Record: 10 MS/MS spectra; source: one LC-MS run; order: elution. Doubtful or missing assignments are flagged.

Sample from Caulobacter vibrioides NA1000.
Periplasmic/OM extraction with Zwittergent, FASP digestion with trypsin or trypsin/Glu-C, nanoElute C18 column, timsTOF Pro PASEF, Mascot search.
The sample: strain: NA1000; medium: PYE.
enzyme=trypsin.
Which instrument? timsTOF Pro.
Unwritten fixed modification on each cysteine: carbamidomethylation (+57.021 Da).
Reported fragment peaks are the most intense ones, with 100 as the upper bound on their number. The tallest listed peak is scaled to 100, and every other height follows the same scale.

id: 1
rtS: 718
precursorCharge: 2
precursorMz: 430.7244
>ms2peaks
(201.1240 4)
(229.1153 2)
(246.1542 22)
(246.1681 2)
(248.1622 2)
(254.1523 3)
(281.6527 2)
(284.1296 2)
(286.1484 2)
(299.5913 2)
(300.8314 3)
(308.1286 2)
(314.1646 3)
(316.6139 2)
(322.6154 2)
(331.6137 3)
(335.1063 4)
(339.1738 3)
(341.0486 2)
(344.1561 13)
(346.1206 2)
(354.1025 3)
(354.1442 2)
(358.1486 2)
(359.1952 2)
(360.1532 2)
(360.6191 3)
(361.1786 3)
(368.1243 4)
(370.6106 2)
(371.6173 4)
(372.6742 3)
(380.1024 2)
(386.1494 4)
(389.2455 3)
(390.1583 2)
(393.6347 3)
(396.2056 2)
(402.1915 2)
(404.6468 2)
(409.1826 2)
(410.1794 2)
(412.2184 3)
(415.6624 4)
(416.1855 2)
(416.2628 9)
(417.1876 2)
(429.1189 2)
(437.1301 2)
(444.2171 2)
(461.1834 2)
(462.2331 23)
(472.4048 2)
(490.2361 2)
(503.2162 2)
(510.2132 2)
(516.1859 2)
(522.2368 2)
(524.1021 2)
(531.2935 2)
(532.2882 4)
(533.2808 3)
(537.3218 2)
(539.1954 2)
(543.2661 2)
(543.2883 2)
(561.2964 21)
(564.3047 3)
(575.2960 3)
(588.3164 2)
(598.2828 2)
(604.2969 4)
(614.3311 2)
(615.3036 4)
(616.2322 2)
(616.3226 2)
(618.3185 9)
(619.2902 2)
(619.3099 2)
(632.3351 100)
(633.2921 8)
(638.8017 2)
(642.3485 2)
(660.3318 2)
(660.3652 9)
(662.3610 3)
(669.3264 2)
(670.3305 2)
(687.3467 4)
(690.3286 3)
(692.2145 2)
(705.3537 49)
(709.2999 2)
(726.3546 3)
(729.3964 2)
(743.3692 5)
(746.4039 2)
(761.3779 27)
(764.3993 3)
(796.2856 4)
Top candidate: VEAVTDAR (90%)
Modifications: none | Calculated monoisotopic mass: 859.4399 Da | Share of listed intensity explained: 46% | Taxon: Caulobacter vibrioides
Assignments:
m/z 201.1240: a2
m/z 229.1153: b2
m/z 246.1542: y2
m/z 344.1561: y3-NH3
m/z 361.1786: y3
m/z 372.6742: y7-NH3 2+
m/z 444.2171: y4-H2O
m/z 462.2331: y4
m/z 543.2883: y5-H2O
m/z 561.2964: y5
m/z 614.3311: y6-H2O
m/z 615.3036: b6
m/z 632.3351: y6
m/z 743.3692: y7-H2O
m/z 761.3779: y7

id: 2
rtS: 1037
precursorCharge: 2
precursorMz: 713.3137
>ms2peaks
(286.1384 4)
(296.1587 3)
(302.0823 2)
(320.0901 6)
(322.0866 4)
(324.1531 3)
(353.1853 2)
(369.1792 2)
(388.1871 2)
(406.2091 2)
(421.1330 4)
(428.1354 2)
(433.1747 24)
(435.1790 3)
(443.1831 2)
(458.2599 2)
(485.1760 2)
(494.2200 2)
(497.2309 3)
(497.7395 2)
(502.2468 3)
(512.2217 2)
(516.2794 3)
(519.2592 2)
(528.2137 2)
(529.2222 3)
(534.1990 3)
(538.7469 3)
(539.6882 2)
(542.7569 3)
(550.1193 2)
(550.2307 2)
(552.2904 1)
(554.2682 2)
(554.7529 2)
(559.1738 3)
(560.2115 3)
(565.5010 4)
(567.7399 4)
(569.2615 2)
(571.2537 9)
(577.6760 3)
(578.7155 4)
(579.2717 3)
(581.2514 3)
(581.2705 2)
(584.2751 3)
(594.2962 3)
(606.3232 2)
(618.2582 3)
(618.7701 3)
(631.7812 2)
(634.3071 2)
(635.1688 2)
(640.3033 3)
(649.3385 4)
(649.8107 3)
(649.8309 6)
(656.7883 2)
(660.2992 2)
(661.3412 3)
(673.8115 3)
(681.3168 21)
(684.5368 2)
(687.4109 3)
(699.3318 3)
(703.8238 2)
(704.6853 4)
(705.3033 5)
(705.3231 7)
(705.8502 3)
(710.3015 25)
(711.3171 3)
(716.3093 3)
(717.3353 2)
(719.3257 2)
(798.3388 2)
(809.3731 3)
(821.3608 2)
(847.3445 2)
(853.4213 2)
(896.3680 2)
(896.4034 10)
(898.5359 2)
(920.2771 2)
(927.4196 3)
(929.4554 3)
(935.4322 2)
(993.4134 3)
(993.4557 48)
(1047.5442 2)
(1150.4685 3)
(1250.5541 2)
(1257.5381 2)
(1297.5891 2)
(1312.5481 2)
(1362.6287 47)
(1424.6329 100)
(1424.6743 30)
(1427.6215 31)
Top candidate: LGDM(+15.99)PSVESM(+15.99)AEK (99%)
Modifications: oxidation on M4 and oxidation on M10 | Calculated monoisotopic mass: 1424.6163 Da | Share of listed intensity explained: 27% | Taxon: Caulobacter vibrioides
Assignments:
m/z 286.1384: b3
m/z 320.0901: internal GDM(+15.99)
m/z 369.1792: b4-CH4SO
m/z 433.1747: b4
m/z 494.2200: y4
m/z 497.2309: y9 2+
m/z 512.2217: b5-H2O
m/z 581.2514: y5
m/z 681.3168: precursor-CH4SO 2+
m/z 710.3015: y6
m/z 809.3731: y7
m/z 896.4034: y8
m/z 929.4554: y9-CH4SO
m/z 993.4557: y9
m/z 1150.4685: b11
m/z 1312.5481: y12

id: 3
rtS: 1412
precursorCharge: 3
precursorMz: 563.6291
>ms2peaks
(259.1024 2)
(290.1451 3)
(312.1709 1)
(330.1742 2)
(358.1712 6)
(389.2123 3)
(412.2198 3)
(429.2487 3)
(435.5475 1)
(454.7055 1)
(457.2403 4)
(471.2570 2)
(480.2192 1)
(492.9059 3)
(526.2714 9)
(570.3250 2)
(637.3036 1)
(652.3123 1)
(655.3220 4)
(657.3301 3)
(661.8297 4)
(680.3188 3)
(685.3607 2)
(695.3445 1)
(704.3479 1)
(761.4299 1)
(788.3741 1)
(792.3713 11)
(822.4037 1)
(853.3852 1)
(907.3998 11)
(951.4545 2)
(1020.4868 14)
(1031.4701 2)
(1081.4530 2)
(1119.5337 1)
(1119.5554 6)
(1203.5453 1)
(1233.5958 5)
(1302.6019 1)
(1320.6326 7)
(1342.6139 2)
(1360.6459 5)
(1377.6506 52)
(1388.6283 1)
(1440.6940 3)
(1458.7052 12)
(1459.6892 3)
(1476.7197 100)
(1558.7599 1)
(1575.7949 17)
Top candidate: IVVGSNVIDHEHVDR (99%)
Modifications: none | Calculated monoisotopic mass: 1687.8642 Da | Share of listed intensity explained: 82% | Taxon: Caulobacter vibrioides
Assignments:
m/z 259.1024: internal GSN
m/z 290.1451: y2
m/z 358.1712: internal VGSN
m/z 389.2123: y3
m/z 526.2714: y4
m/z 570.3250: b6
m/z 637.3036: y5-H2O
m/z 652.3123: y11-NH3 2+
m/z 655.3220: y5
m/z 680.3188: y12-H2O 2+
m/z 792.3713: y6
m/z 907.3998: y7
m/z 1020.4868: y8
m/z 1119.5554: y9
m/z 1233.5958: y10
m/z 1302.6019: y11-H2O
m/z 1320.6326: y11
m/z 1377.6506: y12
m/z 1458.7052: y13-H2O
m/z 1459.6892: y13-NH3
m/z 1476.7197: y13
m/z 1558.7599: y14-NH3
m/z 1575.7949: y14

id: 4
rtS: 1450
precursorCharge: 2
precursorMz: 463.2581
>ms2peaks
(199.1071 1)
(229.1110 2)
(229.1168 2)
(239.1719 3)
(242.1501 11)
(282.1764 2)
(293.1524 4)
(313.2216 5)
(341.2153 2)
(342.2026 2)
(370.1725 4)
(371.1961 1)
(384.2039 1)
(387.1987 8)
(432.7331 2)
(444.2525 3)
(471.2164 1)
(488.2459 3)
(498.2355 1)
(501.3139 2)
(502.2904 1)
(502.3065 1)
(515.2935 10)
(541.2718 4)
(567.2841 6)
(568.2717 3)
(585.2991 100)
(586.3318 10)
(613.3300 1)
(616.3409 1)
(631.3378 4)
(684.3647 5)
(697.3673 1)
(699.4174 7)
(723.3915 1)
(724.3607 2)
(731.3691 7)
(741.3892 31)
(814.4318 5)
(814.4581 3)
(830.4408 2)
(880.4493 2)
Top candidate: ALGVPTPDR (99%)
Modifications: none | Calculated monoisotopic mass: 924.5029 Da | Share of listed intensity explained: 70% | Taxon: Caulobacter vibrioides
Assignments:
m/z 199.1071: internal PT
m/z 242.1501: b3
m/z 293.1524: y5 2+
m/z 313.2216: a4
m/z 341.2153: b4
m/z 370.1725: y3-NH3
m/z 371.1961: y7 2+
m/z 387.1987: y3
m/z 471.2164: y4-NH3
m/z 488.2459: y4
m/z 567.2841: y5-H2O
m/z 568.2717: y5-NH3
m/z 585.2991: y5
m/z 684.3647: y6
m/z 724.3607: y7-NH3
m/z 741.3892: y7

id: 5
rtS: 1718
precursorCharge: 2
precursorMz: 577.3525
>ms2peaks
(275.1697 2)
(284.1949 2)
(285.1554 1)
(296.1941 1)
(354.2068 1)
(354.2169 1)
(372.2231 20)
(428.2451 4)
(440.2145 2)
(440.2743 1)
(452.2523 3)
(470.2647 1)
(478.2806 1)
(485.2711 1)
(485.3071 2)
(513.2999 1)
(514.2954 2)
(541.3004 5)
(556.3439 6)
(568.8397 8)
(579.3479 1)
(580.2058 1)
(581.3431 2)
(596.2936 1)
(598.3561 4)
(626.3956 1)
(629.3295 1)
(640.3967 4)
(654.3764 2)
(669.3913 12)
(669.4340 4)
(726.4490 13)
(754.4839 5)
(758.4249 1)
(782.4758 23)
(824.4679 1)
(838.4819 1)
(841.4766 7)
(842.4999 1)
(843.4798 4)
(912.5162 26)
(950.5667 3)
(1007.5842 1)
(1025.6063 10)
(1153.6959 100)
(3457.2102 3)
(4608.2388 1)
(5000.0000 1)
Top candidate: KLADGLALPAGK (99%)
Modifications: none | Calculated monoisotopic mass: 1152.6867 Da | Share of listed intensity explained: 84% | Taxon: Caulobacter vibrioides
Assignments:
m/z 275.1697: y3
m/z 296.1941: b3-NH3
m/z 372.2231: y4
m/z 428.2451: b4
m/z 440.2743: b9 2+
m/z 485.2711: b5
m/z 485.3071: y5
m/z 513.2999: y11 2+
m/z 556.3439: y6
m/z 568.8397: precursor-NH3 2+
m/z 598.3561: b6
m/z 669.3913: b7
m/z 669.4340: y7
m/z 726.4490: y8
m/z 754.4839: a8
m/z 782.4758: b8
m/z 841.4766: y9
m/z 912.5162: y10
m/z 950.5667: b10
m/z 1007.5842: b11
m/z 1025.6063: y11
m/z 1153.6959: precursor

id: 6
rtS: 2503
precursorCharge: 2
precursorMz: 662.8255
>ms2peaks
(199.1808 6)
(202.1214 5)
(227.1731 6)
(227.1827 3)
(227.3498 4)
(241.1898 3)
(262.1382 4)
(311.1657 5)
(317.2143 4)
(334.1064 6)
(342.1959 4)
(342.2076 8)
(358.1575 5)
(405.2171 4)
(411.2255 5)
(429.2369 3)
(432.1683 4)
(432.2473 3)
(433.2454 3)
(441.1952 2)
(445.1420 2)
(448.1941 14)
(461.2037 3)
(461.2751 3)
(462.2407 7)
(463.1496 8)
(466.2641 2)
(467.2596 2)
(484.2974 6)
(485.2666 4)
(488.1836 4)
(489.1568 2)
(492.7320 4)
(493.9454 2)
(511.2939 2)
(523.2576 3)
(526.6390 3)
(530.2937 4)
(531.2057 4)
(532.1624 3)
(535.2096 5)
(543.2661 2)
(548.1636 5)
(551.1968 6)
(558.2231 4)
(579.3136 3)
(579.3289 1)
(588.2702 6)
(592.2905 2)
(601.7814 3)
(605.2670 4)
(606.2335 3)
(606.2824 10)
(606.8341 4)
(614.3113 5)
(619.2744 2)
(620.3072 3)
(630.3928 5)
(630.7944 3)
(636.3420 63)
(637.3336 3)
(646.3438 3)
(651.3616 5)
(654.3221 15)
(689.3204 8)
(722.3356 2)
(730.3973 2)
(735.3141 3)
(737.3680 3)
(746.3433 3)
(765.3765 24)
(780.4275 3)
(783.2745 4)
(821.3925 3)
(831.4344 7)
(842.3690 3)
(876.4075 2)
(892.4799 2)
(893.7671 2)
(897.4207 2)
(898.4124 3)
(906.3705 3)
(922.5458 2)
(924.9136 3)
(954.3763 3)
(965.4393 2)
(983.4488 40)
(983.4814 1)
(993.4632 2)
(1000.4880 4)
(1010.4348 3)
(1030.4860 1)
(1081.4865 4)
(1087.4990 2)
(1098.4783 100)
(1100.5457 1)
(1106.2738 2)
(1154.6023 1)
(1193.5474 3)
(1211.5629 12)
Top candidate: LLDSMEGFDGLK (99%)
Modifications: none | Calculated monoisotopic mass: 1323.6381 Da | Share of listed intensity explained: 56% | Taxon: Caulobacter vibrioides
Assignments:
m/z 199.1808: a2
m/z 227.1731: b2
m/z 317.2143: y3
m/z 334.1064: internal DSM
m/z 342.2076: b3
m/z 411.2255: b4-H2O
m/z 429.2369: b4
m/z 432.2473: y4
m/z 463.1496: internal DSME
m/z 579.3136: y5
m/z 606.2824: y11 2+
m/z 636.3420: y6
m/z 654.3221: precursor-NH3 2+
m/z 689.3204: b6
m/z 746.3433: b7
m/z 765.3765: y7
m/z 965.4393: y9-H2O
m/z 983.4488: y9
m/z 1098.4783: y10
m/z 1193.5474: y11-H2O
m/z 1211.5629: y11

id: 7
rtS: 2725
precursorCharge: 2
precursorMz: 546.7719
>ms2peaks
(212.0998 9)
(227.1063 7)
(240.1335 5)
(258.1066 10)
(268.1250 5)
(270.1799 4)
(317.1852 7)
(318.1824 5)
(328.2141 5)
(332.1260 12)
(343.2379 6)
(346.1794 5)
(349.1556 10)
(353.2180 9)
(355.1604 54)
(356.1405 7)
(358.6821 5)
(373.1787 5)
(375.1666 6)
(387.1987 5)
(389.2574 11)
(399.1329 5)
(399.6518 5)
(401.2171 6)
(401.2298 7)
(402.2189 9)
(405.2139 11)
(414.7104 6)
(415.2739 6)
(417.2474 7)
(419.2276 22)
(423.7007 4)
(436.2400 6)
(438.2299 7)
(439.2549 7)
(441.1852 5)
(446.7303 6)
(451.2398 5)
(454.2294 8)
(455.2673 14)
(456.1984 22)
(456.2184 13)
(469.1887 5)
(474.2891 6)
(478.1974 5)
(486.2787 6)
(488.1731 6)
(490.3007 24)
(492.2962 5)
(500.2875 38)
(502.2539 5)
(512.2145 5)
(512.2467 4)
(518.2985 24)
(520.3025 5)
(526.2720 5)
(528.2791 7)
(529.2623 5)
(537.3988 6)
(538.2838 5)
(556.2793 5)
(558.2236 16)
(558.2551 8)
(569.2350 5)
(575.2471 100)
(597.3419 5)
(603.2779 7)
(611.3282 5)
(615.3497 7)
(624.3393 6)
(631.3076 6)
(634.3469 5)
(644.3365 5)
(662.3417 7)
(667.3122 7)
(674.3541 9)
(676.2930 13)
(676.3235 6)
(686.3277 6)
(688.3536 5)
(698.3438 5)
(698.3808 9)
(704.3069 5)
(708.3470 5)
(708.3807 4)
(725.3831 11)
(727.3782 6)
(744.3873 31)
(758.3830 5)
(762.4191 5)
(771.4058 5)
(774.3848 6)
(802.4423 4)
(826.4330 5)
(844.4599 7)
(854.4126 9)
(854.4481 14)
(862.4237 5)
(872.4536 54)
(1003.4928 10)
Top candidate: VGLFTPEQMA (99%)
Modifications: none | Calculated monoisotopic mass: 1091.5321 Da | Share of listed intensity explained: 48% | Taxon: Caulobacter vibrioides
Assignments:
m/z 270.1799: b3
m/z 318.1824: internal GLF
m/z 332.1260: y3-NH3
m/z 349.1556: y3
m/z 355.1604: internal PEQ
m/z 389.2574: a4
m/z 417.2474: b4
m/z 419.2276: internal GLFT
m/z 478.1974: y4
m/z 490.3007: a5
m/z 500.2875: b5-H2O
m/z 518.2985: b5
m/z 558.2236: y5-NH3
m/z 575.2471: y5
m/z 597.3419: b6-H2O
m/z 615.3497: b6
m/z 676.2930: y6
m/z 744.3873: b7
m/z 844.4599: a8
m/z 854.4481: b8-H2O
m/z 872.4536: b8
m/z 1003.4928: b9

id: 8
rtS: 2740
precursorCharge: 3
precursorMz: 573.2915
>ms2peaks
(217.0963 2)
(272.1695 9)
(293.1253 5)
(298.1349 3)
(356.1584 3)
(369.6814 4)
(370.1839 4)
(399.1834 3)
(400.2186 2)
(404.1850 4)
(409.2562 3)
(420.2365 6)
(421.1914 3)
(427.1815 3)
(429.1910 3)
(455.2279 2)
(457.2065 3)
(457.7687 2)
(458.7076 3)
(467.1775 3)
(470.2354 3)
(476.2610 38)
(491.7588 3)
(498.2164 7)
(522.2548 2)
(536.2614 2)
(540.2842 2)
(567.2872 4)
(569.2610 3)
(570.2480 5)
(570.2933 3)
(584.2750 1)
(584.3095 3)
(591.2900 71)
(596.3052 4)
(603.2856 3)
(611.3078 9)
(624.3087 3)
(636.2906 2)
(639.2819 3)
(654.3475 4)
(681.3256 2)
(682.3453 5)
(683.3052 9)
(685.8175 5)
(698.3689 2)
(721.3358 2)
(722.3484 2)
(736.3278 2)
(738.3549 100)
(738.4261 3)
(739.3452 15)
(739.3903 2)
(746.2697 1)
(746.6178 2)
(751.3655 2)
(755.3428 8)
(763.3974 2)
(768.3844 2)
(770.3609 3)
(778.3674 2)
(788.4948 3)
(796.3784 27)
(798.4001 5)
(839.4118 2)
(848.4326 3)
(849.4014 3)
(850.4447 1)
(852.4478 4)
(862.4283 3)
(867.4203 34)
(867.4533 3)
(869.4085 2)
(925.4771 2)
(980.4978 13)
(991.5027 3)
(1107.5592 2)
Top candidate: LPEAEAAGGAIFDGFPR (99%)
Modifications: none | Calculated monoisotopic mass: 1716.8471 Da | Share of listed intensity explained: 65% | Taxon: Caulobacter vibrioides
Assignments:
m/z 272.1695: y2
m/z 369.6814: y6 2+
m/z 427.1815: internal PEAE
m/z 476.2610: y4
m/z 498.2164: internal PEAEA
m/z 522.2548: b5-H2O
m/z 567.2872: precursor-H2O 3+
m/z 591.2900: y5
m/z 611.3078: b6
m/z 654.3475: a7
m/z 681.3256: y14-NH3 2+
m/z 682.3453: b7
m/z 721.3358: y6-NH3
m/z 738.3549: y6
m/z 768.3844: a9
m/z 778.3674: b9-H2O
m/z 796.3784: b9
m/z 849.4014: b10-H2O
m/z 867.4203: b10
m/z 980.4978: b11
m/z 1107.5592: y11

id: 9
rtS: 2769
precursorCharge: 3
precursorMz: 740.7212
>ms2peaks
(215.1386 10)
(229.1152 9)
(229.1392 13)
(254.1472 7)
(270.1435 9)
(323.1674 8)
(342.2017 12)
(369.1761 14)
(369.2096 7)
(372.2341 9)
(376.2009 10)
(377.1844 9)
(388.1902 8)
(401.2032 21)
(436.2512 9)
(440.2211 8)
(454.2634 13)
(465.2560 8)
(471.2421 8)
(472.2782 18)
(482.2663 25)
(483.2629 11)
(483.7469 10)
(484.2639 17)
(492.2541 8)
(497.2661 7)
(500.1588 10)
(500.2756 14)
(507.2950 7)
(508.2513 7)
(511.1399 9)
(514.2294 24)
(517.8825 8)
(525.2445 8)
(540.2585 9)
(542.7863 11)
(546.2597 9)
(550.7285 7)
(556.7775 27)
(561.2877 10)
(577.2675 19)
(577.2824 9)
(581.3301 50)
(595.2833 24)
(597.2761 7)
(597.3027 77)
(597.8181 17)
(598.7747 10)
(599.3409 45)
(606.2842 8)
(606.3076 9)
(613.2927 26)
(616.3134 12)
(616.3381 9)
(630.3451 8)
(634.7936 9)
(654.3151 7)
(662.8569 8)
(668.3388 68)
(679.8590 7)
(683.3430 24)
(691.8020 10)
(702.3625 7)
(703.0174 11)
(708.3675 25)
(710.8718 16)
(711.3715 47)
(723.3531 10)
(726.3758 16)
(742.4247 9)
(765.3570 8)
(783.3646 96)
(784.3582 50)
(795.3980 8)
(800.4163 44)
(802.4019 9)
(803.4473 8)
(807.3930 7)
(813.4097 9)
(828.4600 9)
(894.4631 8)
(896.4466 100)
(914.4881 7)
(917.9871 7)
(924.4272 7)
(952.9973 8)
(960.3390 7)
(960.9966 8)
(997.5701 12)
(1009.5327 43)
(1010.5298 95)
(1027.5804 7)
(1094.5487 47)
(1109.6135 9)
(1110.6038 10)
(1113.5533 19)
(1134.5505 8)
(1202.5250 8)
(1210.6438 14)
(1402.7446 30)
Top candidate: EAVSLVSNPNTVIIDASTAYR (99%)
Modifications: none | Calculated monoisotopic mass: 2219.1434 Da | Share of listed intensity explained: 48% | Taxon: Caulobacter vibrioides
Assignments:
m/z 342.2017: internal IID
m/z 369.1761: b4-H2O
m/z 440.2211: y8-NH3 2+
m/z 472.2782: a5
m/z 482.2663: b5-H2O
m/z 492.2541: y4-H2O
m/z 500.2756: b5
m/z 581.3301: b6-H2O
m/z 597.3027: y5
m/z 599.3409: b6
m/z 668.3388: y6
m/z 702.3625: y13-NH3 2+
m/z 710.8718: y13 2+
m/z 765.3570: y7-H2O
m/z 783.3646: y7
m/z 800.4163: b8
m/z 802.4019: y15-H2O 2+
m/z 896.4466: y8
m/z 960.9966: y18 2+
m/z 1009.5327: y9
m/z 1010.5298: y19 2+
m/z 1094.5487: b11-H2O
m/z 1402.7446: y13-H2O

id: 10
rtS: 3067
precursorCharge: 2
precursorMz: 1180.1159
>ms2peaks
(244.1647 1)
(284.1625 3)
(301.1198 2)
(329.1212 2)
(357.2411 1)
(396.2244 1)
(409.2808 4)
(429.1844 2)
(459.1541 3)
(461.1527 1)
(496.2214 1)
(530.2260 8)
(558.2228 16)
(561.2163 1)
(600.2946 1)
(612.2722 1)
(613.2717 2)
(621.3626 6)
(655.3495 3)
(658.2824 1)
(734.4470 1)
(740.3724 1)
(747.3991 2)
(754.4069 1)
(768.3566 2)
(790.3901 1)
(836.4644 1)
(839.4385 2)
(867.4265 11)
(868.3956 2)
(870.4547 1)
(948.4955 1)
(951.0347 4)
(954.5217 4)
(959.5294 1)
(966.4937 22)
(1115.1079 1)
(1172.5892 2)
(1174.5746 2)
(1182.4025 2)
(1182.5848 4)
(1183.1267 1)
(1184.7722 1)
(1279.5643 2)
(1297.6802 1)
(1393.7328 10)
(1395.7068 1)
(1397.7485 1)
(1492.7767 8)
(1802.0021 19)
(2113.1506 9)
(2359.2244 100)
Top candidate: MDPDVPLVVPEVNPEAVNSLPK (45%) or MDPDVPLVVPEVNPEAVNSIPK (45%)
I/L variants: identical fragment masses.
Assignments (best match):
m/z 244.1647: y2
m/z 409.2808: internal VPLV
m/z 459.1541: b4
m/z 530.2260: a5
m/z 558.2228: b5
m/z 621.3626: internal PDVPLV
m/z 768.3566: b7
m/z 867.4265: b8
m/z 951.0347: y18 2+
m/z 954.5217: y9
m/z 966.4937: b9
m/z 1174.5746: b11-H2O
m/z 1393.7328: y13
m/z 1802.0021: y17
m/z 2113.1506: y20
m/z 2359.2244: precursor